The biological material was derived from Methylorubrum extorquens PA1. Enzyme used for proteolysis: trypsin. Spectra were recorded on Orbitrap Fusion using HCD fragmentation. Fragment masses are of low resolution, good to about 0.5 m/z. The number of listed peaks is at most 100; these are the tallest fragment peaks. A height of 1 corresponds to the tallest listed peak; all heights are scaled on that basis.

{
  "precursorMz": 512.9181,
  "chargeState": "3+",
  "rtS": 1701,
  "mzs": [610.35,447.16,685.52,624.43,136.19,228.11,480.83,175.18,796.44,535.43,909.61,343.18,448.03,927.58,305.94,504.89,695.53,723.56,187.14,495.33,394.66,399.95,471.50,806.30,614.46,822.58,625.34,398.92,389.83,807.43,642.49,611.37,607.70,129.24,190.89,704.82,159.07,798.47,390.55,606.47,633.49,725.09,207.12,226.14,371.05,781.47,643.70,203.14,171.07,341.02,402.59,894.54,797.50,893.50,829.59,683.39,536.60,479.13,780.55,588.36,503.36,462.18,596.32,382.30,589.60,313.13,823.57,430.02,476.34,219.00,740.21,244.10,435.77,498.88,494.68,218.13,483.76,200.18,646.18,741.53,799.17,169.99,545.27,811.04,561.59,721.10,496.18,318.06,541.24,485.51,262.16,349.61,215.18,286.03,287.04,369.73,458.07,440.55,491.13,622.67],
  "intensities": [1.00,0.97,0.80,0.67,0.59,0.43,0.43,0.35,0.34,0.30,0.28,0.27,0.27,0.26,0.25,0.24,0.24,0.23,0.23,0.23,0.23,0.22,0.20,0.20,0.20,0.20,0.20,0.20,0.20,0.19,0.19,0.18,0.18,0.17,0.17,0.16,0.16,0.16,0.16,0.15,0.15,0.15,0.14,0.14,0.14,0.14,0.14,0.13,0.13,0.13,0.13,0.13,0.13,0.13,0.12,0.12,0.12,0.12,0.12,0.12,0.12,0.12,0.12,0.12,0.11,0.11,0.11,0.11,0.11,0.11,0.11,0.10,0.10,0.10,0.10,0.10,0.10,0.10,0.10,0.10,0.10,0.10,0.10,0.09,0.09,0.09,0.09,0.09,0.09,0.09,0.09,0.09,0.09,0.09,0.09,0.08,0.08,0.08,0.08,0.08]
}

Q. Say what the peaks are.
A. 175.18 -> y1 +R | 262.16 -> y2 +S | 447.16 -> y4 +GQ | 610.35 -> y5 +Y | 796.44 -> y7 +GE | 398.92 -> y7²⁺ | 187.14 -> b2 +EG | 244.10 -> b3 +G | 741.53 -> b7 | 798.47 -> b8 +G | 399.95 -> b8²⁺ | 927.58 -> b9 +E | 226.14 -> b3-H2O | 495.33 -> b5-H2O | 624.43 -> b6-H2O | 136.19 -> immonium Y | 448.03 -> y4+i | 496.18 -> b5-H2O+i | 611.37 -> y5+i | 797.50 -> y7+i

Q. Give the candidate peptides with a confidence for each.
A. EGGRLEVGEYGQSR, probability 99%

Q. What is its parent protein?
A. Exodeoxyribonuclease V (TK0001_5661, A0A2N9AY23), residues 184 to 197; the same sequence is also encoded elsewhere (other genes: 1).

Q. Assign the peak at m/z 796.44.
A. Assignment for m/z 796.44: y7, i.e. the last 7 residues (GEYGQSR), charge 1+.

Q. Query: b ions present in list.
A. b2, b3, b7, b8 and b9.

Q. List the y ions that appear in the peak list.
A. y1, y2, y4, y5 and y7.